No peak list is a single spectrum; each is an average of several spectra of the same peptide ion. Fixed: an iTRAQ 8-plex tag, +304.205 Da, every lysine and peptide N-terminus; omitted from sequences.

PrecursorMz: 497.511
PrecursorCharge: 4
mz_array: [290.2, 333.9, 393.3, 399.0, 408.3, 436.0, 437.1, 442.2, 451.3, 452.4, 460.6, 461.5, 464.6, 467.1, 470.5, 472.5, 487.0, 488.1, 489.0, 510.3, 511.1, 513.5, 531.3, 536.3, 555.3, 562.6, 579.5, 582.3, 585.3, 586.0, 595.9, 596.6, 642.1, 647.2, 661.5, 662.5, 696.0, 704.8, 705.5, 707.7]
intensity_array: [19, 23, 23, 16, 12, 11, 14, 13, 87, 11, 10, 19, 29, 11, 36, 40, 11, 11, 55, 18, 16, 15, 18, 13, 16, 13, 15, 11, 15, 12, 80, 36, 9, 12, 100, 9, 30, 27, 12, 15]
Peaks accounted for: y1 (451.3); y2 (579.5); b1 (442.2); b2 (555.3); b6(2+) (531.3); b7(2+) (595.9); b8(2+) (661.5); b9(2+) (704.8); y1 isotope (452.4)
Best match: HLPMYDEMSQK
Reliability: 99%
Mods: only the fixed ones | Theoretical neutral mass: 1986.0164 Da | Share of listed intensity explained: 39% | Bonds covered: 7 of 10 | From protein: Adenosine kinase 1 (ADK1, Q9SF85) | Position in protein: 46-56

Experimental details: Species sampled: Arabidopsis thaliana. The data were collected using CID fragmentation. Low-resolution MS/MS; allow 0.5 m/z on fragment masses.